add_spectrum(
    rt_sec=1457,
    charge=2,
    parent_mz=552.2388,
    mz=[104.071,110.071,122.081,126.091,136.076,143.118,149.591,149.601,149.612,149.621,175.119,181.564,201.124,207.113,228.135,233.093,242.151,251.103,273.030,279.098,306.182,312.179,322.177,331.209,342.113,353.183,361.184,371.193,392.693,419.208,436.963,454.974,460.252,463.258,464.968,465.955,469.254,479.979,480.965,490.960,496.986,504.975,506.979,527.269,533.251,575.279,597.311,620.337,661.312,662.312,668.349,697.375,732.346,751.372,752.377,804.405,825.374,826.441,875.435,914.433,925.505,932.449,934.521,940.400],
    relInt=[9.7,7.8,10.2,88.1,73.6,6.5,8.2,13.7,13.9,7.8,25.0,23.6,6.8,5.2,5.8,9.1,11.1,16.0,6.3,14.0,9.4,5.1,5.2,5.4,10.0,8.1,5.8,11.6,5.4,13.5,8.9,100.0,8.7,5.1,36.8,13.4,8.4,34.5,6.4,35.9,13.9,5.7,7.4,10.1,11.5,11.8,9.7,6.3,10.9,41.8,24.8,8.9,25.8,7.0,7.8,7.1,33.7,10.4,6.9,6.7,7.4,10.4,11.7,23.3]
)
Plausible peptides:
  YDYSDEVGR, confident
Formula: C47H66N12O19; Precursor error: +5.7 ppm; Matched intensity: 25%; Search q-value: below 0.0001; Measured neutral mass: 1102.463 Da; Residues the ladder does not order: V7-G8
Assignments: 136.076 = Y immonium; 175.119 = y1; 251.103 = a2; 279.098 = b2; 331.209 = y3; 460.252 = y4; 575.279 = y5; 662.312 = y6; 825.374 = y7; 940.400 = y8

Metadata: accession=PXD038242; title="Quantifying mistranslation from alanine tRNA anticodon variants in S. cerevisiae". Sample: Saccharomyces cerevisiae. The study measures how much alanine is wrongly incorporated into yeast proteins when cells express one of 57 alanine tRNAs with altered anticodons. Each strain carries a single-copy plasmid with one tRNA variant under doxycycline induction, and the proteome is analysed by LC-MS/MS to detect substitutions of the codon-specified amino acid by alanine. Recorded for this sample: material: cells; medium: medium lacking leucine and uracil. The protease used was trypsin. MS instrument: Orbitrap Eclipse | fragmentation: HCD.